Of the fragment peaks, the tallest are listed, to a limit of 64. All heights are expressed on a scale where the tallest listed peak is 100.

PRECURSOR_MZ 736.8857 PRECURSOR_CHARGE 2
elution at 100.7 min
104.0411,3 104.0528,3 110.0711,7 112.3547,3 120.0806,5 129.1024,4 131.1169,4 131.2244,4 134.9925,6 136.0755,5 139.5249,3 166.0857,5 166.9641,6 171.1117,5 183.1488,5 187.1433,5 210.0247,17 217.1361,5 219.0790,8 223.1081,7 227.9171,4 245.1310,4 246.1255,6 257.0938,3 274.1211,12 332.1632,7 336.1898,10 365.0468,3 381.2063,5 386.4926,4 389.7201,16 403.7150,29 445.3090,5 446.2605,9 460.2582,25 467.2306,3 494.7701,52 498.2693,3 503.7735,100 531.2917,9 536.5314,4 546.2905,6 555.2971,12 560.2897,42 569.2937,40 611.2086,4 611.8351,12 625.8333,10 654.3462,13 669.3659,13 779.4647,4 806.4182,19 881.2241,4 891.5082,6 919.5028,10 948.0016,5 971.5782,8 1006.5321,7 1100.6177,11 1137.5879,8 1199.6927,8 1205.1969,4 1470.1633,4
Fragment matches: 166.0857 [y1] | 223.1081 [y2] | 336.1898 [y3] | 467.2306 [y4] | 669.3659 [b6] | 806.4182 [b7] | 403.7150 [b7^2] | 919.5028 [b8] | 460.2582 [b8^2] | 1006.5321 [b9] | 503.7735 [b9^2] | 1137.5879 [b10] | 569.2937 [b10^2] | 625.8333 [b11^2] | 654.3462 [b12^2] | 494.7701 [b9-H2O^2] | 560.2897 [b10-H2O^2] | 891.5082 [a8] | 171.1117 [int(IG)] | 217.1361 [int(MI-CO)] | 219.0790 [int(SM)] | 245.1310 [int(MI)] | 332.1632 [int(ISM)] | 104.0528 [Imm-M] | 110.0711 [Imm-H] | 120.0806 [Imm-F]
Putative IDs:
1. VERVGQHISMIGF: high
PTMs: none
Monoisotopic mass: 1471.7606 Da
Mass error: -2.5 ppm
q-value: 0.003
Observed mass: 1471.757 Da
Residues whose order the peaks leave open: V1-Q6

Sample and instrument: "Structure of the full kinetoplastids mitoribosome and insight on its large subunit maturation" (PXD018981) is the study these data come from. Species in the dataset: Leishmania tarentolae and Trypanosoma cruzi cruzi. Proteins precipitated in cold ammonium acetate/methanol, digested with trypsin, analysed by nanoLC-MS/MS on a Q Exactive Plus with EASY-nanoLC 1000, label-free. Proteolysis was carried out with trypsin.